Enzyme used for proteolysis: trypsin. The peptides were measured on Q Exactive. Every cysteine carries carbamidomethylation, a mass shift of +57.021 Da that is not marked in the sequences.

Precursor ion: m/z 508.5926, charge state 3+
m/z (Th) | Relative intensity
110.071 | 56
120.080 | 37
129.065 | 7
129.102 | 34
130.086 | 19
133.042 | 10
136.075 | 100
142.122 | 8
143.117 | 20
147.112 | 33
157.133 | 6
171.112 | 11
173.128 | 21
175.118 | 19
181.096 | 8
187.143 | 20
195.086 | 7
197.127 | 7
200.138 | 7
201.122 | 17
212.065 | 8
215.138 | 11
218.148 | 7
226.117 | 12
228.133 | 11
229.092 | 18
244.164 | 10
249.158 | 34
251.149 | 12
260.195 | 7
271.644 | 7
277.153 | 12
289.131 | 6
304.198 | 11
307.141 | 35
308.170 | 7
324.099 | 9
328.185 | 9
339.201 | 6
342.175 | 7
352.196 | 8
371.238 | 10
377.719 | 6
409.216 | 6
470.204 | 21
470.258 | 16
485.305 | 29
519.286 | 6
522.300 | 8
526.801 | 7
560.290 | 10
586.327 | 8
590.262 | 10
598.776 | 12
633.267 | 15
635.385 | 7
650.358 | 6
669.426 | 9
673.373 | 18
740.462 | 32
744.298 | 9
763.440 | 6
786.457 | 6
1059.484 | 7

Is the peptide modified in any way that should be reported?
No, there is none to report.

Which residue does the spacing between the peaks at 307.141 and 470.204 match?
It works out to 163.063, which fits tyrosine (Y) (residue mass 163.063).

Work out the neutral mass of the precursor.
1522.756 Da, found by subtracting 1.00728 from the m/z and multiplying the difference by 3.

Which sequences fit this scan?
{"LTLHGLQQYYCK": 0.99}

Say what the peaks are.
147.112 = y1, 307.141 = y2, 470.204 = y3, 633.267 = y4, 1059.484 = y8, 598.776 = y9²⁺, 215.138 = b2, 522.300 = b5, 635.385 = b6, 763.440 = b7, 129.102 = y1-H2O, 130.086 = y1-NH3, 289.131 = y2-H2O, 744.298 = y5-NH3, 590.262 = y9-NH3²⁺, 197.127 = b2-H2O, 187.143 = a2, 308.170 = int. LHG, 352.196 = int. TLH, 409.216 = int. TLHG, 110.071 = imm(H), 133.042 = imm(C(cam)), 136.075 = imm(Y)

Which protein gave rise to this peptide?
RNA helicase (DDX39A, A0A671VHE6), residues 297 to 308.

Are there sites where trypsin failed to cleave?
Zero missed sites.

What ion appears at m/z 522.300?
The signal at m/z 522.300 corresponds to b5, namely the first 5 residues (LTLHG), charge 1+.